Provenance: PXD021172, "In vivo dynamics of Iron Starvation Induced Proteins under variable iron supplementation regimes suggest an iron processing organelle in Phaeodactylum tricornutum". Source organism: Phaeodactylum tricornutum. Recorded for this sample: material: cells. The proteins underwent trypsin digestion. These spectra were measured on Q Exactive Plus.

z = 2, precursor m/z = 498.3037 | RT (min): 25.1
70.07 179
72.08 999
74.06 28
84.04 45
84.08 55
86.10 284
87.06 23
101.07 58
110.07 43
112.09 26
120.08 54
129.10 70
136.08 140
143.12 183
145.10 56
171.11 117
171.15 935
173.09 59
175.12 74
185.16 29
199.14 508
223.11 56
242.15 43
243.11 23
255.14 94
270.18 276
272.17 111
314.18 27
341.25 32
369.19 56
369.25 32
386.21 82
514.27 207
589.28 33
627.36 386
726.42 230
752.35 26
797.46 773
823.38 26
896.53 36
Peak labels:
mz,ion
70.07,P immonium
72.08,V immonium
84.04,Q-NH3 immonium
86.10,L/I immonium
87.06,N immonium
101.07,Q immonium
112.09,R-NH3 immonium
143.12,int. VA-CO
171.11,int. VA
171.15,a2
175.12,y1
199.14,b2
242.15,int. IQ
243.11,int. QN
255.14,y2-NH3
270.18,b3
272.17,y2
314.18,y5^2
341.25,a4
369.19,y3-NH3
369.25,b4
386.21,y3
514.27,y4
627.36,y5
726.42,y6
797.46,y7
896.53,y8
Call: VVAVIQNPR (99%)
Calculated mass: 994.5924 Da
Explained intensity: 90%
Protein's organism: Phaeodactylum tricornutum
Neutral mass: 994.593 Da
Order not fixed by the main ion series: none